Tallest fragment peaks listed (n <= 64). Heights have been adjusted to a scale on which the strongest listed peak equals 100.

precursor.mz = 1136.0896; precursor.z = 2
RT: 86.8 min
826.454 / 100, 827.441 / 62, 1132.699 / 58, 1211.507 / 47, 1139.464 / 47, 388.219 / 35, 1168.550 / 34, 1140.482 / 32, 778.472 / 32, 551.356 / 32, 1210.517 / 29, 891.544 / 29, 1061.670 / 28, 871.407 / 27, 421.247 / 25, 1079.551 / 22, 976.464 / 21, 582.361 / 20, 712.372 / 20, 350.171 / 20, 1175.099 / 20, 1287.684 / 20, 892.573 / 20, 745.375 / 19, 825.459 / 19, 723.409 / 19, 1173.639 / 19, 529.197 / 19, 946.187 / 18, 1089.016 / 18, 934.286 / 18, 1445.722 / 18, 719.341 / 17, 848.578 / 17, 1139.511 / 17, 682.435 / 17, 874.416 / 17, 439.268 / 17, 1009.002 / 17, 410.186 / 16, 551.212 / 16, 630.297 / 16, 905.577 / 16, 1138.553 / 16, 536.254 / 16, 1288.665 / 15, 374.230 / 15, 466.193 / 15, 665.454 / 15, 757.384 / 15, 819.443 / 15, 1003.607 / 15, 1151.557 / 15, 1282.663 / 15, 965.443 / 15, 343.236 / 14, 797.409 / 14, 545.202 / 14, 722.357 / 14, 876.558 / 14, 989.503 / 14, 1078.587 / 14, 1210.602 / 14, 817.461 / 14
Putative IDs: {"LNLPINIIGLAPLC(+47.98)ENM(+15.99)PSGK": "30%"}
Measured neutral mass: 2270.165 Da
Matched peaks: y(4) at 388.219; y(10) at 1139.464; y(11) at 1210.517; y(20)++ at 1079.551; b(5) at 551.356; b(7) at 778.472; b(10) at 1061.670; b(11) at 1132.699; b(4)-NH3 at 421.247

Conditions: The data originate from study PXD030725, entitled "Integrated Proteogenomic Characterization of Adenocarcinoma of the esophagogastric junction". The sample was obtained from Homo sapiens. Sample details: material: esophagogastric junction tissue. Digested with trypsin. Acquisition instrument: autoflex.